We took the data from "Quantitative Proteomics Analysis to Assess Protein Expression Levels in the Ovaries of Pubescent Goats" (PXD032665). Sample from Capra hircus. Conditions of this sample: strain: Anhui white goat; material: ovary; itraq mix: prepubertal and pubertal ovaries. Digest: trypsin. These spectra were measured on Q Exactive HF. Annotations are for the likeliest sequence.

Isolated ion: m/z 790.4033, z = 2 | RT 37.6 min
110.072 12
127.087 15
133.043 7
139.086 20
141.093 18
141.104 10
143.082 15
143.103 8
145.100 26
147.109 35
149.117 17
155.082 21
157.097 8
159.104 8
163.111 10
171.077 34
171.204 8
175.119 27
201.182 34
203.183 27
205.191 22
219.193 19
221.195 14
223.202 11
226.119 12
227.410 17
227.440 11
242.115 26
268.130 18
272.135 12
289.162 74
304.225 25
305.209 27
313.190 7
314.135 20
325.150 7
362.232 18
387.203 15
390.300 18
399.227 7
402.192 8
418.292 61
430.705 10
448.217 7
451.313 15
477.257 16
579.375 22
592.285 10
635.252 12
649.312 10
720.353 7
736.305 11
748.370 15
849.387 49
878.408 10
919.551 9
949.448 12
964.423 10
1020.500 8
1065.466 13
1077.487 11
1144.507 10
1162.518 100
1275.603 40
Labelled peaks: 1162.518 (y(10)); 289.162 (y(2)); 418.292 (b(1)); 849.387 (y(7)); 175.119 (y(1)); 314.135 (internal PTD); 390.300 (a(1)); 1065.466 (y(9)); 635.252 (y(5)); 272.135 (y(2)-NH3); 736.305 (y(6)); 1144.507 (y(10)-H2O); 964.423 (y(8)); 133.043 (imm. C(cam))
Call: [iTRAQ8plex]-LPTDLTAC[Carbamidomethyl]DNR
Conf.: firm
Modifications: an iTRAQ 8-plex tag on the N-terminus and carbamidomethylation on C8
Chemical formula: C58[13C]7H110N19[15N]O23S
Share of listed intensity explained: 35%
Bond coverage: 8 of 10
Neutral mass: 1578.792 Da
Order not fixed by the main ion series: A7-D9